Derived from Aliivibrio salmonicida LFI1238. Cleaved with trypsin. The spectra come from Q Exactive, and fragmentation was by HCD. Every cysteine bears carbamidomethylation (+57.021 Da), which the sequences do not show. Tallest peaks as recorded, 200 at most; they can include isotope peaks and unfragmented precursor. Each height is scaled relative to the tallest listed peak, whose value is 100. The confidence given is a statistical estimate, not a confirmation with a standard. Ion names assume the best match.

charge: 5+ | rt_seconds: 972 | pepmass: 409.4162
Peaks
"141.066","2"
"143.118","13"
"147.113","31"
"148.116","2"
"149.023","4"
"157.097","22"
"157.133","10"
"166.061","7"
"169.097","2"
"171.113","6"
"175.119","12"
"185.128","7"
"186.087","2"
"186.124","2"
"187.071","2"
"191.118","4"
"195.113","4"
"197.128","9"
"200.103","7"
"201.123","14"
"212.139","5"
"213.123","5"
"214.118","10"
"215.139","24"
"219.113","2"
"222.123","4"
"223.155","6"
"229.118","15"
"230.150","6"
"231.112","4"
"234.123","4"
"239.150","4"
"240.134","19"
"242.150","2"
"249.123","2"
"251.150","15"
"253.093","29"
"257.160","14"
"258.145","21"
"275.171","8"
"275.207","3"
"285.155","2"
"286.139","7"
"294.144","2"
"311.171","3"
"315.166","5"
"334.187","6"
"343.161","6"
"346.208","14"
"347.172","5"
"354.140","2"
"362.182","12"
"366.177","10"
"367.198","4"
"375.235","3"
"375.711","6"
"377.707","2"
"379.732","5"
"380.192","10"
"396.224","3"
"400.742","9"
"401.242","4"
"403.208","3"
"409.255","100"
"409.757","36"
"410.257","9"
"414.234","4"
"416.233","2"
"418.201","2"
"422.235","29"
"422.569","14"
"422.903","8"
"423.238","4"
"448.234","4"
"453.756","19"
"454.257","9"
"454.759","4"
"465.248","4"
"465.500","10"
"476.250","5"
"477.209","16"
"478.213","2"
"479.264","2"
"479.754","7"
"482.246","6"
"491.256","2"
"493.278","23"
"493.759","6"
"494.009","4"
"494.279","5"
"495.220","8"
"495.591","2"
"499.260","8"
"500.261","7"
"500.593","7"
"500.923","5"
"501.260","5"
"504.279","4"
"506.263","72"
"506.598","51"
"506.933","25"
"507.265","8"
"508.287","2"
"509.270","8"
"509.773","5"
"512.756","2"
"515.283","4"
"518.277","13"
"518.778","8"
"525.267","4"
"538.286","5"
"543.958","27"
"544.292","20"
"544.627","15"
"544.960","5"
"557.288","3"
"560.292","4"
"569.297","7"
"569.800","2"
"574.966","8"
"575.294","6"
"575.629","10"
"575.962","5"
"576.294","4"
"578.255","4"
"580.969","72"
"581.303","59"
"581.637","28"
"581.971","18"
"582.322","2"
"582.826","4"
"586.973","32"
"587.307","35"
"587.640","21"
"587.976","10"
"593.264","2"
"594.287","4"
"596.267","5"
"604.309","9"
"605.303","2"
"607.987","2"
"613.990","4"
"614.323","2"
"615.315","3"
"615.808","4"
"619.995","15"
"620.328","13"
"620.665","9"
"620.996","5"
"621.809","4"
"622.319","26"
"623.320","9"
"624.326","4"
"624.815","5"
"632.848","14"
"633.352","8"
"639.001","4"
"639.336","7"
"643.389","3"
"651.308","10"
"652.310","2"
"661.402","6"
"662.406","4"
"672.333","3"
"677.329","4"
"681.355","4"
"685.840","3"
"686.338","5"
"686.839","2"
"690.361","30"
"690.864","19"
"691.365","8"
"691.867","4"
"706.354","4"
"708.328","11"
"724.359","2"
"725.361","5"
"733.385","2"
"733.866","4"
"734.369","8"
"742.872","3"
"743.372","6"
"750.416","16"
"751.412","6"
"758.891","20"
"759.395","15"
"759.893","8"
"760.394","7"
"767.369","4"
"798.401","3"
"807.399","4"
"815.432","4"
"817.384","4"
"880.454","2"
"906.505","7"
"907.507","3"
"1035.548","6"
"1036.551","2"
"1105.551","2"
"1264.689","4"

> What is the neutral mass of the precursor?
First m/z − 1.00728, then × 5: 2042.045 Da.

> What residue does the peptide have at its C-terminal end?
K, lysine.

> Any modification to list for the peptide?
No, none to report.

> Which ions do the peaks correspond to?
506.263 y(13)+++
506.598 y(13)+++ 13C
587.307 y(15)+++ 13C
586.973 y(15)+++
147.113 y(1)
690.361 y(12)++
253.093 internal HD
422.235 y(11)+++
543.958 y(14)+++
622.319 y(5)
506.933 y(13)+++ 13C2
493.278 y(4)
157.097 internal GV
587.640 y(15)+++ 13C2
258.145 y(2)-NH3
758.891 y(13)++
544.292 y(14)+++ 13C
453.756 y(8)++
690.864 y(12)++ 13C
750.416 y(6)
229.118 internal VE
759.395 y(13)++ 13C
619.995 y(16)+++
251.150 internal LH
544.627 y(14)+++ 13C2
422.569 y(11)+++ 13C
632.848 y(11)++
346.208 y(3)
257.160 y(2)-H2O
201.123 internal VE-CO
620.328 y(16)+++ 13C
518.277 y(9)++
362.182 internal ELH-H2O
587.976 y(15)+++ 13C3
214.118 internal GGV
380.192 internal ELH
366.177 internal LHD
604.309 y(5)-H2O
454.257 y(8)++ 13C
623.320 y(5) 13C
620.665 y(16)+++ 13C2
275.171 y(2)
507.265 y(13)+++ 13C3
495.220 internal ELHD
509.270 b(6)-H2O
422.903 y(11)+++ 13C2
691.365 y(12)++ 13C2
633.352 y(11)++ 13C
518.778 y(9)++ 13C
759.893 y(13)++ 13C2
760.394 y(13)++ 13C3
200.103 internal AQ
639.336 y(17)+++ 13C
286.139 internal GVE
906.505 y(8)
1035.548 y(9)
223.155 internal LH-CO
375.711 y(6)++
230.150 internal TK
343.161 internal GGVE
620.996 y(16)+++ 13C3
476.250 y(4)-NH3
494.279 y(4) 13C
347.172 internal FAQ
212.139 internal TK-H2O
544.960 y(14)+++ 13C3
315.166 internal KEG
681.355 y(12)-H2O++
414.234 internal KEGV
639.001 y(17)+++
423.238 y(11)+++ 13C3
504.279 internal VKEF
624.326 y(5) 13C2
191.118 internal FA-CO
367.198 y(6)-NH3++
815.432 y(14)++
691.867 y(12)++ 13C3
1264.689 y(11)
454.759 y(8)++ 13C2
907.507 y(8) 13C
219.113 internal FA
479.264 internal VELH
186.087 b(3)
1036.551 y(9) 13C
148.116 y(1) 13C
354.140 internal HDT
285.155 b(4)
582.322 y(10)++
733.385 y(6)-NH3
187.071 internal EG

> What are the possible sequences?
AGGVELHDTKEGVKEFAQK
Conf.: 0.99